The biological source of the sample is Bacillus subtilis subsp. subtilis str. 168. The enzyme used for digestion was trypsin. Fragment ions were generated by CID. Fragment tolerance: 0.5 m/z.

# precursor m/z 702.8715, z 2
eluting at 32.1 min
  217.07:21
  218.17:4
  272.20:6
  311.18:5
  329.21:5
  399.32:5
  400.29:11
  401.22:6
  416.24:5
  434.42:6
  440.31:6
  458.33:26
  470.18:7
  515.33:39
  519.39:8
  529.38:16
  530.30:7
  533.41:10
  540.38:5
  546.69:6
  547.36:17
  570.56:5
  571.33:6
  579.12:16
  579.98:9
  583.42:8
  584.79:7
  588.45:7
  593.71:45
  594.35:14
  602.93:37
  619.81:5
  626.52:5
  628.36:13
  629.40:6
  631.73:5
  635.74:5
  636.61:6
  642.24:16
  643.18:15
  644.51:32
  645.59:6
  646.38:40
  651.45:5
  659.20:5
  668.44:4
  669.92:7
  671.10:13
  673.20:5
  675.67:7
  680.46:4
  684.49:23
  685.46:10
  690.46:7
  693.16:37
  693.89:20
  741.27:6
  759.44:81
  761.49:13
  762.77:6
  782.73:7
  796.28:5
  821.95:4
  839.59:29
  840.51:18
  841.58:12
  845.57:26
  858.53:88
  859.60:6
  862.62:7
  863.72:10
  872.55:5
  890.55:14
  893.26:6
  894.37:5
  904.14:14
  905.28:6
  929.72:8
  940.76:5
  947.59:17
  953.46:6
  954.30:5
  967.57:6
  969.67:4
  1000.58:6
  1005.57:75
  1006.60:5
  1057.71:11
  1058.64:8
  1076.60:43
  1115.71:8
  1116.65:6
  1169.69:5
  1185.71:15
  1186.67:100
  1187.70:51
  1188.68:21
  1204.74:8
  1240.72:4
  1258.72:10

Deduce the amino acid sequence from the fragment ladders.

The neutral mass of the precursor (m/z 702.8715, 2+) is 1403.728 Da.

y ions in order from the C-terminus, measured from water plus a proton (19.018):
y 458.33: +439.31 = an open gap
y 515.33: +57.00 = G
y 644.51: +129.18 = E
y 759.44: +114.93 = D
y 858.53: +99.09 = V
y 1005.57: +147.04 = F
y 1076.60: +71.03 = A
y 1204.74: +128.14 = K/Q
Interval from the last y ion to the full peptide (MH+): 200.00 = a gap that could be A + E, or L/I + S, or T + V

b series read N-terminus first; origin at a proton (1.007):
b 329.21: +328.20 = an open gap
b 400.29: +71.08 = A
b 547.36: +147.07 = F
b 646.38: +99.02 = V
b 761.49: +115.11 = D
b 890.55: +129.06 = E
b 947.59: +57.04 = G
b 1258.72: +311.13 = an open gap
MH+ less water exceeds the last b ion by 128.01, corresponding to K/Q

That gives <gap 200.00>(K/Q)AFVDEG<gap 311.13>(K/Q); these steps do not settle the rest.

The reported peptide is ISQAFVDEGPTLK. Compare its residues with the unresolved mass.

200.00 = IS (calculated 200.116)
311.13 = PTL (calculated 311.185)
The peptide's calculated mass is 1403.730 Da.

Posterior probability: 99%
Peaks accounted for:
  458.33 y4
  515.33 y5
  644.51 y6
  759.44 y7
  858.53 y8
  1005.57 y9
  1076.60 y10
  1204.74 y11
  602.93 y11++
  329.21 b3
  400.29 b4
  547.36 b5
  646.38 b6
  761.49 b7
  890.55 b8
  947.59 b9
  1258.72 b12
  440.31 y4-H2O
  311.18 b3-H2O
  529.38 b5-H2O
  628.36 b6-H2O
  872.55 b8-H2O
  1240.72 b12-H2O
  519.39 a5
  693.89 parent-H2O++
  645.59 y6 isotope
  859.60 y8 isotope
  1006.60 y9 isotope